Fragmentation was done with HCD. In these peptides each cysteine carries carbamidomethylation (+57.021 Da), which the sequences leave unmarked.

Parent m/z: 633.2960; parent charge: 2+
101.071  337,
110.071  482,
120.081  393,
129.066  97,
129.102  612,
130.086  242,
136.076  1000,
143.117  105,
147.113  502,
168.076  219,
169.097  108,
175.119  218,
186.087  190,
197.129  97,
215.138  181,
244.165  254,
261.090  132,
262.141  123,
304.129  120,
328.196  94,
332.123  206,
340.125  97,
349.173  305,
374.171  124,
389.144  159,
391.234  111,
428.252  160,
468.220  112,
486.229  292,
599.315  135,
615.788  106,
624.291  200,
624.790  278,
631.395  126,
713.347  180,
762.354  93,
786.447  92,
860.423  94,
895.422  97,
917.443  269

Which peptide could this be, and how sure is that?
QGYGFNLHSDK (confidence 0.99)

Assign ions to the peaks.
Y immonium: 136.076
y1-H2O: 129.102
y1: 147.113
H immonium: 110.071
F immonium: 120.081
a1: 101.071
y3: 349.173
y4: 486.229
prec-NH3++: 624.790
y1-NH3: 130.086
b2-H2O: 168.076
b3-NH3: 332.123
prec-H2O++: 624.291
b2: 186.087
b4-NH3: 389.144
y5: 599.315
y2: 262.141
y4-H2O: 468.220
internal-HSD: 340.125
y7: 860.423
b7-H2O: 762.354

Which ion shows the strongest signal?
The annotation at m/z 136.076 is Y immonium, which stands for the immonium ion of tyrosine.

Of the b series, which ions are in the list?
b2.

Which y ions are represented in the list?
y1, y2, y3, y4, y5 and y7.

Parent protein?
Na(+)/H(+) exchange regulatory cofactor NHE-RF2 (NHERF2, Q15599), residues 159 to 169.